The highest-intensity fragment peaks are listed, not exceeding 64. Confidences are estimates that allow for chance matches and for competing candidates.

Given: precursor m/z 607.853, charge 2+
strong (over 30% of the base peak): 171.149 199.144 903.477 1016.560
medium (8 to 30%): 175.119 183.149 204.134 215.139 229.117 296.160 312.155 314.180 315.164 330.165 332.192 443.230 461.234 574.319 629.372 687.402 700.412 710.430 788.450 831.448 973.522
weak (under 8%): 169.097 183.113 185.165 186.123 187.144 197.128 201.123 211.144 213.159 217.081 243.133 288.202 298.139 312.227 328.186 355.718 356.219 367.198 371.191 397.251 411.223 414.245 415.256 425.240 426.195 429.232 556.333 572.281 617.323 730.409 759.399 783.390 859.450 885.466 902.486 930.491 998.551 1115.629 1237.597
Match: VVIDTLIEQGK, 99%
Elemental formula: C54H95N13O18
Monoisotopic mass: 1213.6918 Da
Explained intensity: 73%
Bond coverage: 9 of 10
Protein match: Corrinoid methyltransferase protein, putative (SPO2160, Q5LRG8)
Species: Ruegeria pomeroyi
Residues the ladder does not order: G10-K11
Annotated peaks: 204.134 [y2+ +GK] | 332.192 [y3+ +Q] | 461.234 [y4+ +E] | 574.319 [y5+ +I] | 687.402 [y6+ +L] | 788.450 [y7+ +T] | 903.477 [y8+ +D] | 1016.560 [y9+ +I] | 1115.629 [y10+ +V] | 199.144 [b2+ +VV] | 312.227 [b3+ +I] | 186.123 [y2-H2O+] | 314.180 [y3-H2O+] | 315.164 [y3-NH3+] | 885.466 [y8-H2O+] | 998.551 [y9-H2O+] | 171.149 [a2+] | 185.165 [internal VI-CO] | 187.144 [internal TL-CO] | 197.128 [internal TL-H2O] | 201.123 [internal ID-CO] | 213.159 [internal VI] | 215.139 [internal TL] | 217.081 [internal DT] | 229.117 [internal ID] | 243.133 [internal IE] | 312.155 [internal IDT-H2O] | 328.186 [internal VID] | 330.165 [internal IDT] | 356.219 [internal LIE] | 371.191 [internal IEQ] | 429.232 [internal VIDT]
Probable co-eluting peptide: AGGPAEIAEELR (2+, m/z 606.81): 175.119 [y1+] | 288.202 [y2+] | 617.323 [y5+] | 730.409 [y6+] | 859.450 [y7+] | 930.491 [y8+]

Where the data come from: Species listed for the study: Alteromonas macleodii and Ruegeria pomeroyi DSS-3. Experimental condition: strain: DSS-3; material: cells; medium: acetate. Protease used: trypsin. The measurements were made on Orbitrap Fusion.